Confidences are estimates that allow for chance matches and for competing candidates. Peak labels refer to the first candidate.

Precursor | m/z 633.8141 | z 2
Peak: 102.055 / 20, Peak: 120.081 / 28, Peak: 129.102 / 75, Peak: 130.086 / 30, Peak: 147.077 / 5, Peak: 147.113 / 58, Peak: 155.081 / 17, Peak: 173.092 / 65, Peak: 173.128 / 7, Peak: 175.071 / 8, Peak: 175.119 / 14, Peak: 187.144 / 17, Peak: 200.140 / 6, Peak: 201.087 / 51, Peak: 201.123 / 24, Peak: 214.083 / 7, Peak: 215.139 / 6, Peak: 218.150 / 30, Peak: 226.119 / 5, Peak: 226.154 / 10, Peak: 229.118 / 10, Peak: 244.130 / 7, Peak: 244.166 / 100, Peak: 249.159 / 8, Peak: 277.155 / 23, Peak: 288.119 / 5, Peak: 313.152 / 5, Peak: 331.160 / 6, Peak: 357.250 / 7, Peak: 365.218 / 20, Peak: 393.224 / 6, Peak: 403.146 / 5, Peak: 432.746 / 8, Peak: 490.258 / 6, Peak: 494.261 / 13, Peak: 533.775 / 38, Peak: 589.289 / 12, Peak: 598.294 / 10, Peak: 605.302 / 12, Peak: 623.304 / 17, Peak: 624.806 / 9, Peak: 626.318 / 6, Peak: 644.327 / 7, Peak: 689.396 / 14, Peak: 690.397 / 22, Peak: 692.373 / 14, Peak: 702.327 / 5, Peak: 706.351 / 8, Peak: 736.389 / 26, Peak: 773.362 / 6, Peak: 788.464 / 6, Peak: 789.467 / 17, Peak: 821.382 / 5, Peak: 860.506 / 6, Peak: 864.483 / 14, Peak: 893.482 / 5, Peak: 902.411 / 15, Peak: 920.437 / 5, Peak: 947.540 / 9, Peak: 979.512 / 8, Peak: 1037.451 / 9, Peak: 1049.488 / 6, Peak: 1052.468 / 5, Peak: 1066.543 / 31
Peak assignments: [(147.113, "y1 +K"), (218.150, "y2 +A"), (365.218, "y3 +F"), (494.261, "y4 +E"), (623.304, "y5 +E"), (736.389, "y6 +L"), (864.483, "y7 +K"), (432.746, "y7²⁺"), (979.512, "y8 +D"), (490.258, "y8²⁺"), (1066.543, "y9 +S"), (533.775, "y9²⁺"), (598.294, "y10²⁺ +E"), (201.087, "b2 +AE"), (288.119, "b3 +S"), (403.146, "b4 +D"), (644.327, "b6 +KL"), (773.362, "b7 +E"), (902.411, "b8 +E"), (1049.488, "b9 +F"), (129.102, "y1-H2O"), (130.086, "y1-NH3"), (200.140, "y2-H2O"), (201.123, "y2-NH3"), (589.289, "y10-H2O²⁺"), (626.318, "b6-H2O"), (173.092, "a2"), (624.806, "parent-H2O²⁺"), (244.130, "int(DK)"), (313.152, "int(SDK-H2O)"), (331.160, "int(SDK)"), (102.055, "immonium E"), (120.081, "immonium F")]
Top candidate: AESDKLEEFAK
Confidence: confident
Competing matches: none found
Theoretical neutral mass: 1265.6139 Da
Precursor mass error: -0.2 ppm
Backbone bonds with an ion: 10 of 10
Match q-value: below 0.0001

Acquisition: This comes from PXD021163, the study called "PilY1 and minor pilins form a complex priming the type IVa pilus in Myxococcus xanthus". Sample origin: Myxococcus xanthus DK 1622. The sample: strain: DK1622 derivative. For digestion, trypsin was used. Run on Q Exactive.